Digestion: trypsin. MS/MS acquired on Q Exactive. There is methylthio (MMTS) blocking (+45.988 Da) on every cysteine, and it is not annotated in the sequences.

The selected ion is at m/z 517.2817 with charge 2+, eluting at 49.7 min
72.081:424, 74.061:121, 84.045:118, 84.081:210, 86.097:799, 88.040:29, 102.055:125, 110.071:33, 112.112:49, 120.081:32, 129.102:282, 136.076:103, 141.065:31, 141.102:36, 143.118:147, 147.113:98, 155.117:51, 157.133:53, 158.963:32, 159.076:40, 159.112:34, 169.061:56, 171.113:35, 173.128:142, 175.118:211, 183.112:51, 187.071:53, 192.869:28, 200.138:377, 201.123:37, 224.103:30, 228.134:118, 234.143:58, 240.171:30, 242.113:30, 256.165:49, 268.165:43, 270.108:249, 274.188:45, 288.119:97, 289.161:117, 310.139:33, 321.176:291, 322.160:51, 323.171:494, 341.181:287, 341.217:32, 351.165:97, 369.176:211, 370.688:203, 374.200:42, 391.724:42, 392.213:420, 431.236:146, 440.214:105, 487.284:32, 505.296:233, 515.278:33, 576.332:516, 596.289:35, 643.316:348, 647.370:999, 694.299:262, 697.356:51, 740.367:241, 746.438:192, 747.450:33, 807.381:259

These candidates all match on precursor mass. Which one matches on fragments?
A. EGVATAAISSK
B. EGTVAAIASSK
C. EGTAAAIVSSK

B

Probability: 0.99
Peak assignments:
72.081 Imm-V
74.061 Imm-T
84.045 Imm-E-H2O
84.081 Imm-K-NH3
86.097 Imm-L/I
102.055 a1
129.102 y1-H2O
143.118 internal VA-CO
147.113 y1
159.076 a2
169.061 b2-H2O
171.113 internal VA
173.128 internal TV-CO
183.112 internal TV-H2O
187.071 b2
201.123 internal TV
234.143 y2
256.165 internal AAI
270.108 b3-H2O
288.119 b3
321.176 y3
369.176 b4-H2O
374.200 y4-H2O
392.213 y4
440.214 b5-H2O
487.284 y5-H2O
505.296 y5
576.332 y6
647.370 y7
746.438 y8